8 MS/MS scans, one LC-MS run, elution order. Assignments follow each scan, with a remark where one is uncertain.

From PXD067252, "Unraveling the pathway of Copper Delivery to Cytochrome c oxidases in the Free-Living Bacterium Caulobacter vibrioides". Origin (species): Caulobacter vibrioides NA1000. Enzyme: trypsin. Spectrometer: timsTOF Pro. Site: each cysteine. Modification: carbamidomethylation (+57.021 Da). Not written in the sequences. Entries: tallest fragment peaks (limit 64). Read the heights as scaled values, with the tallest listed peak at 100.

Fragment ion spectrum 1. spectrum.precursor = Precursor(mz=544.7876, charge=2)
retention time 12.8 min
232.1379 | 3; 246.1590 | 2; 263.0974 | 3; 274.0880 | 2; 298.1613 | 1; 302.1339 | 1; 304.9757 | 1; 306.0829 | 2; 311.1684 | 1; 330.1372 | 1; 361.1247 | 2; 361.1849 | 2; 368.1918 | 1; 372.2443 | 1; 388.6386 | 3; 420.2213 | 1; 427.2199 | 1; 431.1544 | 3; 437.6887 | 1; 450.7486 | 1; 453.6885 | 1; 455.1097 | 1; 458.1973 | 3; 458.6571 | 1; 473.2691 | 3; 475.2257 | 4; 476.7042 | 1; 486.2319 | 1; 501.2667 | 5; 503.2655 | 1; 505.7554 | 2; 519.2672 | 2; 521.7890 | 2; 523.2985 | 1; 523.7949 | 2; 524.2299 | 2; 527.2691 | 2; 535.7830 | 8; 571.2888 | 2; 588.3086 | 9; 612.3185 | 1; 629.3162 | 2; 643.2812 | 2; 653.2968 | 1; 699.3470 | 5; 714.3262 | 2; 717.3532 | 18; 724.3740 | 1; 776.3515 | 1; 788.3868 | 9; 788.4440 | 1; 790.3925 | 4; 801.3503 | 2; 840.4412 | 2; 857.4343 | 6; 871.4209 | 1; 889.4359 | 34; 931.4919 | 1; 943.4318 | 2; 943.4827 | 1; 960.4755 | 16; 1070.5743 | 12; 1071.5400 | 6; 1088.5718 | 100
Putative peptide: KATAELQN[Deamidated]GR 95%
Ion assignments: {"232.14": "y(2)", "302.13": "internal-TAE", "330.14": "y(3)-NH3", "458.20": "y(4)-NH3", "473.27": "a(5)", "475.23": "y(4)", "501.27": "b(5)", "535.78": "p-H2O++", "571.29": "y(5)-NH3", "588.31": "y(5)", "699.35": "y(6)-H2O", "717.35": "y(6)", "788.39": "y(7)", "857.43": "b(8)", "871.42": "y(8)-H2O", "889.44": "y(8)", "960.48": "y(9)", "1088.57": "p"}

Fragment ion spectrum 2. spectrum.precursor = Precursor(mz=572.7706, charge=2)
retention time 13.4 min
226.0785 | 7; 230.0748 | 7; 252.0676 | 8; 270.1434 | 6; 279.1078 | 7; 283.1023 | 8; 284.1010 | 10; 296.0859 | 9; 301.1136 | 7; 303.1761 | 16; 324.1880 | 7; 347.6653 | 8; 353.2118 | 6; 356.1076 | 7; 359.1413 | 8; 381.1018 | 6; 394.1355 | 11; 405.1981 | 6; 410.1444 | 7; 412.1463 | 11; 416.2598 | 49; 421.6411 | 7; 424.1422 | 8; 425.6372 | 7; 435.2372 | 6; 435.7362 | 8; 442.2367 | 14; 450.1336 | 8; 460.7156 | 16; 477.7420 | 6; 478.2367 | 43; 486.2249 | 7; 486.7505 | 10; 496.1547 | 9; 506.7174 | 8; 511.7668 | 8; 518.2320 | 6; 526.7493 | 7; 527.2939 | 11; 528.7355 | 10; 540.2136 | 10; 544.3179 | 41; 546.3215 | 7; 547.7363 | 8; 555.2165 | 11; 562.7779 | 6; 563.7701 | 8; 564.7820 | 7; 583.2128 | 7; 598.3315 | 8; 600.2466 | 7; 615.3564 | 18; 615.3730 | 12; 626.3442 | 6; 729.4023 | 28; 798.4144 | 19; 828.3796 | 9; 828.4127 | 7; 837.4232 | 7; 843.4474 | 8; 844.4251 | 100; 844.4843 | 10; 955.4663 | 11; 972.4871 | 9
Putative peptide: GDQN[Deamidated]NAQLQR 98%
Ion assignments: {"230.07": "internal-N[Deamidated]N", "283.10": "b(3)-H2O", "301.11": "b(3)", "303.18": "y(2)", "416.26": "y(3)", "478.24": "y(8)-NH3++", "486.75": "y(8)++", "527.29": "y(4)-NH3", "544.32": "y(4)", "563.77": "p-H2O++", "583.21": "b(6)-H2O", "598.33": "y(5)-NH3", "615.36": "y(5)", "729.40": "y(6)", "844.43": "y(7)", "955.47": "y(8)-NH3", "972.49": "y(8)"}

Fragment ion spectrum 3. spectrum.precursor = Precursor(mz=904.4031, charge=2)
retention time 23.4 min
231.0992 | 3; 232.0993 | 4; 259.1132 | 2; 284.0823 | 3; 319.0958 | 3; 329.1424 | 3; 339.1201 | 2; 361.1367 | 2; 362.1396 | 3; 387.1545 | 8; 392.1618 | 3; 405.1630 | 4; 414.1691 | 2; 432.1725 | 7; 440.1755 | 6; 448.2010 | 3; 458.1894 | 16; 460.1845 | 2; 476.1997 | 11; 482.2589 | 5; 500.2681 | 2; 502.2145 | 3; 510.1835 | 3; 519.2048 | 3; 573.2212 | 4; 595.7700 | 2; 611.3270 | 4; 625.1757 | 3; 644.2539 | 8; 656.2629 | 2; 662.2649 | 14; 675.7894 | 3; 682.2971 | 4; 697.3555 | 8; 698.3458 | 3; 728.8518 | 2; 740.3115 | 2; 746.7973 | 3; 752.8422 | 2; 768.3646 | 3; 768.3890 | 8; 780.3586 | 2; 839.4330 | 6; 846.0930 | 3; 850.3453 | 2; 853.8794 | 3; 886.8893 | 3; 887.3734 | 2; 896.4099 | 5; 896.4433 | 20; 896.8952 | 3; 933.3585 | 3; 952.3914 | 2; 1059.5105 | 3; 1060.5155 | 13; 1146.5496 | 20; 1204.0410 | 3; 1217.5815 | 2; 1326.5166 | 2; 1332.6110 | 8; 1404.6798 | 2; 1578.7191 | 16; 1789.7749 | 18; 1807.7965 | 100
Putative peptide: TESSAN[Deamidated]ASYGAASQTSFK 99%
Ion assignments: {"231.10": "b(2)", "361.14": "internal-SSAN[Deamidated]", "387.15": "b(4)-H2O", "405.16": "b(4)", "458.19": "b(5)-H2O", "476.20": "b(5)", "482.26": "y(4)", "573.22": "b(6)-H2O", "644.25": "b(7)-H2O", "662.26": "b(7)", "697.36": "y(6)", "768.39": "y(7)", "780.36": "y(16)-H2O++", "839.43": "y(8)", "853.88": "y(17)++", "896.44": "y(9)", "1059.51": "y(10)", "1146.55": "y(11)", "1217.58": "y(12)", "1332.61": "y(13)", "1807.80": "p"}

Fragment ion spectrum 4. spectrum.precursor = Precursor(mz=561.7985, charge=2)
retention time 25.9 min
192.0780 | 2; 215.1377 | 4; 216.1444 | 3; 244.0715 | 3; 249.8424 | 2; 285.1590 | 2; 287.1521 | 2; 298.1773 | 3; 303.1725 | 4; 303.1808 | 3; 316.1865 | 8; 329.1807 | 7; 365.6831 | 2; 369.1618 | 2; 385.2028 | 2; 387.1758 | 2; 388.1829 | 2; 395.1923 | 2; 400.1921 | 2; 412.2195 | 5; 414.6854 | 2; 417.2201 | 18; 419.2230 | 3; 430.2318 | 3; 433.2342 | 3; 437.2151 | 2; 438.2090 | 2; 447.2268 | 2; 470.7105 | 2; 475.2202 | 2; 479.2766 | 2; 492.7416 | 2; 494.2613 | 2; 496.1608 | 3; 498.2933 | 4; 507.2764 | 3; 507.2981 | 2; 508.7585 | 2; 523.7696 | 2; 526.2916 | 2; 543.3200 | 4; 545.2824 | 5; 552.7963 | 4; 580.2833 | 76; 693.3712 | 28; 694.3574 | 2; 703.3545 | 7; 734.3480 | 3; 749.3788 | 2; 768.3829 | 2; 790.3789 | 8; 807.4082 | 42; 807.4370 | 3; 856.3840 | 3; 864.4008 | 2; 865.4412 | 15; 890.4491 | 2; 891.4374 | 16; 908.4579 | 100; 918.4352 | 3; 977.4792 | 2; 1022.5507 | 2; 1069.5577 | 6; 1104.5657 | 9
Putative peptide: TLTNLYNQR 99%
Ion assignments: {"215.14": "b(2)", "298.18": "b(3)-H2O", "303.18": "y(2)", "316.19": "b(3)", "329.18": "internal-LTN", "400.19": "y(3)-NH3", "412.22": "b(4)-H2O", "417.22": "y(3)", "430.23": "b(4)", "526.29": "b(5)-NH3", "543.32": "b(5)", "552.80": "p-H2O++", "580.28": "y(4)", "693.37": "y(5)", "790.38": "y(6)-NH3", "807.41": "y(6)", "890.45": "y(7)-H2O", "891.44": "y(7)-NH3", "908.46": "y(7)"}

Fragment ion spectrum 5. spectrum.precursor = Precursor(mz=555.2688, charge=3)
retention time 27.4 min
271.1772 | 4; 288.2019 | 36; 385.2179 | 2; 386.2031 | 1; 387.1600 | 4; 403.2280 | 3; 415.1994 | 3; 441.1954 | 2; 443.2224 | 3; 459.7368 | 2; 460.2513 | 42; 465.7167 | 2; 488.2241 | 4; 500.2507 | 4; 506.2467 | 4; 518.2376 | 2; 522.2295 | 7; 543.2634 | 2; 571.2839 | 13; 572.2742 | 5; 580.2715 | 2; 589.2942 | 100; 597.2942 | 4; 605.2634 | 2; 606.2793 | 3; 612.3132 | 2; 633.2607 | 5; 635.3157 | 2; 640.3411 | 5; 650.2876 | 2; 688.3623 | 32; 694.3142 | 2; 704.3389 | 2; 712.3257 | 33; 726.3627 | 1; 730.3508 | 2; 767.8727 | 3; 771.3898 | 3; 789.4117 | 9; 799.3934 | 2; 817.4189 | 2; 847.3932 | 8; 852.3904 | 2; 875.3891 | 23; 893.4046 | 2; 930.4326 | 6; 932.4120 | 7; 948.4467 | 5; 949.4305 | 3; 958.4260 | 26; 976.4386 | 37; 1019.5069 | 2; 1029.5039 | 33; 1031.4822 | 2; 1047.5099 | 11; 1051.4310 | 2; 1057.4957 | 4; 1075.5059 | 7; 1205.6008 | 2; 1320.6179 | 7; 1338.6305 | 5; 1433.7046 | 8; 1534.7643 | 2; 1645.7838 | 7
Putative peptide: none found

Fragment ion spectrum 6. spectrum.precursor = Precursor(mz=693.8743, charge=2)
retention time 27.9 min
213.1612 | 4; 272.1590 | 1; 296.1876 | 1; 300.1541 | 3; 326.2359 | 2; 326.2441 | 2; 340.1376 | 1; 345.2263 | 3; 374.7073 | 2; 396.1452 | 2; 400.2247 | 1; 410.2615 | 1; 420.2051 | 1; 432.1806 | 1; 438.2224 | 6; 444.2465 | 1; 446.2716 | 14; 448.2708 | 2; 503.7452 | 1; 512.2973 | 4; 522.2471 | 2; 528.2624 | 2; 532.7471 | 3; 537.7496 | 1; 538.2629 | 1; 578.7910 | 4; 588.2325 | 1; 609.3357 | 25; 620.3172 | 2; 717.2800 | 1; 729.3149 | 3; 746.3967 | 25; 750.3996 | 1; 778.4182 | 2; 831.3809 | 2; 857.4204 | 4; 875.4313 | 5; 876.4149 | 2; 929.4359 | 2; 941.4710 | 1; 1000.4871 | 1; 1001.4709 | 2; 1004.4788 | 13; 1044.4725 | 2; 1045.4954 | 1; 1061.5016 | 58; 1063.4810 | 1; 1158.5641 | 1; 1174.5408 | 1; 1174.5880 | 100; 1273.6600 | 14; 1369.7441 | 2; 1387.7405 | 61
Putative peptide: LVIGEEHYTVAR 99%
Ion assignments: {"213.16": "b(2)", "272.16": "internal-TVA", "300.15": "internal-IGE", "326.24": "b(3)", "345.23": "y(3)", "438.22": "y(7)++", "446.27": "y(4)", "522.25": "y(9)-H2O++", "578.79": "y(10)-H2O++", "609.34": "y(5)", "746.40": "y(6)", "778.42": "b(7)", "857.42": "y(7)-H2O", "875.43": "y(7)", "941.47": "b(8)", "1004.48": "y(8)", "1044.47": "y(9)-NH3", "1061.50": "y(9)", "1174.59": "y(10)", "1273.66": "y(11)"}

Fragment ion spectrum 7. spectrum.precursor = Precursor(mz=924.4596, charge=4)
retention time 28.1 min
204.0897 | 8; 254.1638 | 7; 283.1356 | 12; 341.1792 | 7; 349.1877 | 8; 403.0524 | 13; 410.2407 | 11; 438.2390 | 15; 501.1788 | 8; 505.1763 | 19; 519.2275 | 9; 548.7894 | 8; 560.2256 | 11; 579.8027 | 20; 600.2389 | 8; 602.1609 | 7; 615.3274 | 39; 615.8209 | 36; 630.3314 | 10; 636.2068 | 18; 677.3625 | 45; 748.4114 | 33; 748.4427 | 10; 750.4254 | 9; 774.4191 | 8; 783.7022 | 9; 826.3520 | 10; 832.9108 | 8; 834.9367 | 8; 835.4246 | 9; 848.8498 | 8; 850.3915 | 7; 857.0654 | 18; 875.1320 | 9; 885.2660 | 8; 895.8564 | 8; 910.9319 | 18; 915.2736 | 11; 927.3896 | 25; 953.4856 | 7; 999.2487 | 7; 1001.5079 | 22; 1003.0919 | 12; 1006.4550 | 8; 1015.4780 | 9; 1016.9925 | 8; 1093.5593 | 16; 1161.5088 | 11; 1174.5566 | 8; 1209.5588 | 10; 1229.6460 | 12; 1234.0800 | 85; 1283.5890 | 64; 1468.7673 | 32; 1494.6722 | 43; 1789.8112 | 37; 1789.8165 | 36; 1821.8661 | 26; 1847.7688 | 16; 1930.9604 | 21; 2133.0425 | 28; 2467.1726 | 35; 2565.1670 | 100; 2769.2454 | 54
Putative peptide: RPAPTPQPGQQAPAAPTPAAPPTPPSASQTPYN[Deamidated]HSAH 75%
Ion assignments: {"254.16": "b(2)", "438.24": "internal-PAAPT", "519.23": "y(9)-H2O++", "579.80": "b(11)++", "600.24": "internal-PYN[Deamidated]HS", "615.33": "b(12)++", "748.41": "b(7)", "774.42": "b(16)-H2O++", "826.35": "y(7)", "927.39": "y(8)", "953.49": "b(20)++", "1006.46": "y(20)-NH3++", "1229.65": "b(12)", "1468.77": "b(15)", "1494.67": "y(14)", "1789.82": "y(17)"}

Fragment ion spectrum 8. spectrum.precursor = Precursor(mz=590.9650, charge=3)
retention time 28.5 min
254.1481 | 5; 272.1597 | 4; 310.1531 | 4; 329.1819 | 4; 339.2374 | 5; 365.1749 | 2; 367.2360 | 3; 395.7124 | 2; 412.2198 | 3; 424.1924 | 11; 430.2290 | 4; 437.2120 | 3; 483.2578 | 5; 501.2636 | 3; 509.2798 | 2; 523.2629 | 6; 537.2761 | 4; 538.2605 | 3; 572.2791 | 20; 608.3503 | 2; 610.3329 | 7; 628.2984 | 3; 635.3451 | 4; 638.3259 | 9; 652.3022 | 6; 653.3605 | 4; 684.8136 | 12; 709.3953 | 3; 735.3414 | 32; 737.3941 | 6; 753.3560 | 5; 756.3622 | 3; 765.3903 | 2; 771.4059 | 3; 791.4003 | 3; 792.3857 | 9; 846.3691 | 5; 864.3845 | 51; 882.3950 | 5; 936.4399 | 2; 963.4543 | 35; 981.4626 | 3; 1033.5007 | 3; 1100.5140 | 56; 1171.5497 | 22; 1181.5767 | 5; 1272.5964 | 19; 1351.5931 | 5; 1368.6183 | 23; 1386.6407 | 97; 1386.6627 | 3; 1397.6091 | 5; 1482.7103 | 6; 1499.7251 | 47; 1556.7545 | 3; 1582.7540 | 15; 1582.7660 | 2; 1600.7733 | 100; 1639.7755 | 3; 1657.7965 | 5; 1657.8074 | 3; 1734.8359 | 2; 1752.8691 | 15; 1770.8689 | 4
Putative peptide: GITINTAHVEYET[Dehydrated]ANR 60%; GITINTAHVEYE[Dehydrated]TANR 20%
Positional isomers that this scan does not fully resolve.
Ion assignments, assuming the first: {"254.15": "b(3)-H2O", "272.16": "b(3)", "310.15": "internal-TAH", "329.18": "internal-TIN", "367.24": "b(4)-H2O", "395.71": "b(8)-H2O++", "424.19": "internal-NTAH", "430.23": "internal-TINT", "437.21": "internal-AHVE", "572.28": "y(5)", "653.36": "b(7)-H2O", "684.81": "y(12)-H2O++", "735.34": "y(6)", "791.40": "b(8)-NH3", "846.37": "y(7)-H2O", "864.38": "y(7)", "963.45": "y(8)", "1100.51": "y(9)", "1171.55": "y(10)", "1272.60": "y(11)", "1368.62": "y(12)-H2O", "1386.64": "y(12)", "1482.71": "b(14)", "1499.73": "y(13)", "1582.77": "y(14)-H2O", "1600.77": "y(14)", "1770.87": "p"}